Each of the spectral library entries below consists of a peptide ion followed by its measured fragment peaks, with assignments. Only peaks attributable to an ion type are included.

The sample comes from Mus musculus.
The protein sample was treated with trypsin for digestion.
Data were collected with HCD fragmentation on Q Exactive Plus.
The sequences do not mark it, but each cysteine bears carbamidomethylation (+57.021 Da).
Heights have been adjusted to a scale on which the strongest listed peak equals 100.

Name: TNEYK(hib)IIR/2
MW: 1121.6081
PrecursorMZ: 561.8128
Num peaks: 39
102.055 4 imm. E
112.087 2 imm. R-NH3
136.076 18 imm. Y
158.093 4 y1-NH3
175.119 54 y1
188.104 9 a2
198.088 7 b2-H2O
199.072 17 b2-NH3
199.181 3 int II-CO
216.099 64 b2
226.084 4 int NE-H2O
227.175 3 int II
244.093 8 int NE
271.179 7 y2-NH3
288.204 31 y2
300.228 8 int K(hib)I-CO
317.144 2 a3
327.130 5 b3-H2O
328.114 20 b3-NH3
328.224 5 int K(hib)I
345.142 18 b3
378.204 10 int YK(hib)
384.262 4 y3-NH3
389.747 3 y5^2
401.288 49 y3
407.155 2 int NEY
441.311 2 int K(hib)II
489.234 7 int EYK(hib)-H2O
491.180 4 b4-NH3
491.288 3 int YK(hib)I
507.249 9 int EYK(hib)
597.410 14 y4-H2O
615.421 81 y4
620.326 2 int EYK(hib)I
778.485 91 y5
889.515 14 y6-H2O
907.528 100 y6
1004.553 10 y7-NH3
1021.568 18 y7
Confidence: fairly confident

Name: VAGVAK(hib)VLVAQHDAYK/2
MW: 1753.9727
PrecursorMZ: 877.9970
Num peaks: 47
110.071 12 imm. H
129.103 34 y1-H2O
136.076 13 imm. Y
143.118 16 a2
147.113 15 y1
157.097 6 int GV
171.112 32 b2
200.140 8 a3
213.160 7 int VL
228.135 100 b3
253.094 14 int HD
286.177 35 int AK(hib)
286.213 12 int K(hib)V-CO
299.172 32 int VAQ
299.209 41 a4
310.177 13 y2
314.209 10 int K(hib)V
324.132 9 int HDA
327.203 18 b4
370.245 17 a5
381.153 6 int QHD
381.216 10 y3
385.245 39 int VAK(hib)
398.241 14 b5
442.267 10 int GVAK(hib)
452.192 18 int AQHD
484.313 5 int VAK(hib)V
487.193 11 int HDAY
496.240 20 y4
498.326 7 int AK(hib)VL
584.382 8 a6
594.366 7 b6-H2O
612.371 21 b6
615.280 8 y5-H2O
633.302 46 y5
711.449 7 b7
743.349 7 y6-H2O
744.340 9 y6-NH3
761.361 15 y6
832.400 55 y7
931.459 39 y8
1027.528 5 y9-NH3
1044.551 73 y9
1125.608 7 y10-H2O
1143.620 56 y10
1357.742 25 y11
1428.792 23 y12
Confidence: fairly confident